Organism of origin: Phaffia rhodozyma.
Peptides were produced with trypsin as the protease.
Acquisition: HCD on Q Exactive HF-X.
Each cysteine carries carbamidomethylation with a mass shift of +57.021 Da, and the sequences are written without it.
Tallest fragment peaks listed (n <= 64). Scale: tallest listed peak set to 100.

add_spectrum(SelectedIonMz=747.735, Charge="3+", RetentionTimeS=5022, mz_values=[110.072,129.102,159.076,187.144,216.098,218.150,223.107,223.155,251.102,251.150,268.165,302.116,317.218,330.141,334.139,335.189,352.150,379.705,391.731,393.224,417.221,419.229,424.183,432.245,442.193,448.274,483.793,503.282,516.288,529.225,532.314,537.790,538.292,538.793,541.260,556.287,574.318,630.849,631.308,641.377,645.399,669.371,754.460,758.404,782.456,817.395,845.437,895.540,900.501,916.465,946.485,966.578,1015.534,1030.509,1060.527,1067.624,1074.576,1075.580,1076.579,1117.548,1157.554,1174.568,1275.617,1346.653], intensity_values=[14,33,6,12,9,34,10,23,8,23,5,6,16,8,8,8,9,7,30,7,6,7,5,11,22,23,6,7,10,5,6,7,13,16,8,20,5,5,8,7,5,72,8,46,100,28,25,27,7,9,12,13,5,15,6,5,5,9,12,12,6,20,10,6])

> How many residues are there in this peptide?
The peptide has 23 residues.

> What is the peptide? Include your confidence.
HIAAYLLLATGGNTSPSAADVKA - 0.99

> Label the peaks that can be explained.
y2 218.150, y3 317.218, y4 432.245, y5 503.282, y6 574.318, y8 758.404, y8++ 379.705, y9 845.437, y10 946.485, y11 1060.527, y12 1117.548, y13 1174.568, y14 1275.617, y15 1346.653, b2 251.150, b4 393.224, b5 556.287, b6 669.371, b6++ 335.189, b7 782.456, b7++ 391.731, b8 895.540, b8++ 448.274, b9 966.578, b9++ 483.793, b10 1067.624, b22++ 1076.579, a2 223.155, a6 641.377, a7 754.460, internal-TG 159.076, internal-NT 216.098, internal-TGGN 330.141, internal-IAAY 419.229, internal-PSAAD 442.193, internal-PSAADV 541.260, immonium H 110.072

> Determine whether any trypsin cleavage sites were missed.
Yes: after K22 (1 in all).

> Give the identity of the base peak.
The ion observed at m/z 782.456 is b7. It represents the first 7 residues (HIAAYLL), charge 1+.

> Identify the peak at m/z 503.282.
The signal at m/z 503.282 corresponds to y5, namely the last 5 residues (ADVKA), charge 1+.